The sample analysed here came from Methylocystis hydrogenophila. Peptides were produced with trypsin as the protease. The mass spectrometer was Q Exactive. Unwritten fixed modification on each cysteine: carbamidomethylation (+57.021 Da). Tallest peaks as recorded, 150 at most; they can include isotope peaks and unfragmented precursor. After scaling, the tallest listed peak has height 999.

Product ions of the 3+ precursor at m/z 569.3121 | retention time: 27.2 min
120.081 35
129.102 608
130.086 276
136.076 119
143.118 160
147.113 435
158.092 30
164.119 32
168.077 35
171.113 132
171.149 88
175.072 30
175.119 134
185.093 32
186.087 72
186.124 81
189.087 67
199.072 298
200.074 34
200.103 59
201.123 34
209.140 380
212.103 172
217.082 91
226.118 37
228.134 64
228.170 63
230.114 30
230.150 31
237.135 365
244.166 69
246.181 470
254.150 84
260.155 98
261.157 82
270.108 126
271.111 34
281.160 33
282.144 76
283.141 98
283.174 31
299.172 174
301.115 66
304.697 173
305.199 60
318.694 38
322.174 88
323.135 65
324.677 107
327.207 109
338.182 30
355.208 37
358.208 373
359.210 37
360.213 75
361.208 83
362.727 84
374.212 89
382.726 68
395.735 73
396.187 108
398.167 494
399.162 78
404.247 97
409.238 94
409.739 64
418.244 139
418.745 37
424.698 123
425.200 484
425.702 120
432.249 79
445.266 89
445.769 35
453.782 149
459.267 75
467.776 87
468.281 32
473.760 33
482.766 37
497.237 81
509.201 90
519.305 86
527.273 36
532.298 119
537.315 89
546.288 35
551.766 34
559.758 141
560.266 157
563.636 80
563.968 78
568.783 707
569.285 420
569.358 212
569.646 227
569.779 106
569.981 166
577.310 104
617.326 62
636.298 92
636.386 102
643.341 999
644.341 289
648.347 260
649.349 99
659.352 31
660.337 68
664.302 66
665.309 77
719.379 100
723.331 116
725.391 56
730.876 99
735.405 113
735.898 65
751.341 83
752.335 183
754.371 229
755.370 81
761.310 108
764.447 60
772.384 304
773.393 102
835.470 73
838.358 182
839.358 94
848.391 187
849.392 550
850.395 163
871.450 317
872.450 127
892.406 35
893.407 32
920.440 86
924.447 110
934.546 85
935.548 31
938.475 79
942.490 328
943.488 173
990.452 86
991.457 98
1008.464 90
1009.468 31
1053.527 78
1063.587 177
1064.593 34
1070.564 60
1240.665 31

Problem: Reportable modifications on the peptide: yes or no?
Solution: No, none.

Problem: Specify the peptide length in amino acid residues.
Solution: 16 residues in total.

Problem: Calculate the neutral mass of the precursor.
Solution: From (m/z − 1.00728) × 3 we get 1704.914 Da.

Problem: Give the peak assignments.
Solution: [(147.113, "y1"), (246.181, "y2"), (361.208, "y3"), (432.249, "y4"), (546.288, "y5"), (643.341, "y6"), (322.174, "y6++"), (772.384, "y7"), (871.450, "y8"), (942.490, "y9"), (1240.665, "y12"), (735.405, "y14++"), (237.135, "b2"), (338.182, "b3"), (537.315, "b5"), (636.386, "b6"), (318.694, "b6++"), (764.447, "b7"), (382.726, "b7++"), (835.470, "b8"), (418.244, "b8++"), (934.546, "b9"), (467.776, "b9++"), (1063.587, "b10"), (532.298, "b10++"), (730.876, "b14++"), (129.102, "y1-H2O"), (130.086, "y1-NH3"), (228.170, "y2-H2O"), (754.371, "y7-H2O"), (1053.527, "y10-NH3"), (519.305, "b5-H2O"), (260.155, "b5-H2O++"), (374.212, "b7-NH3++"), (409.238, "b8-H2O++"), (459.267, "b9-NH3++"), (209.140, "a2"), (563.636, "p-NH3+++"), (143.118, "internal AV-CO"), (158.092, "internal NA-CO"), (171.113, "internal AV"), (186.087, "internal NA"), (200.103, "internal QA"), (201.123, "internal VT"), (212.103, "internal PN"), (228.134, "internal VQ"), (230.150, "internal TK"), (283.141, "internal PNA"), (299.172, "internal AVQ"), (301.115, "internal NAD"), (398.167, "internal PNAD"), (497.237, "internal PNADV"), (409.739, "b8-H2O++ M+1"), (418.745, "b8++ M+1"), (468.281, "b9++ M+1"), (563.968, "p-NH3+++ M+1"), (644.341, "y6 M+1"), (755.370, "y7-H2O M+1"), (773.393, "y7 M+1"), (872.450, "y8 M+1"), (935.548, "b9 M+1"), (943.488, "y9 M+1"), (1064.593, "b10 M+1")]

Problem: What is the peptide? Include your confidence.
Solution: HVTKAVQAVEPNADVK
Conf.: 99%

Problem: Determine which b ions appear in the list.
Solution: b2, b3, b5, b6, b7, b8, b9, b10 and b14.

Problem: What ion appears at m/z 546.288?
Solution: At m/z 546.288: y5, corresponding to the last 5 residues (NADVK), charge 1+.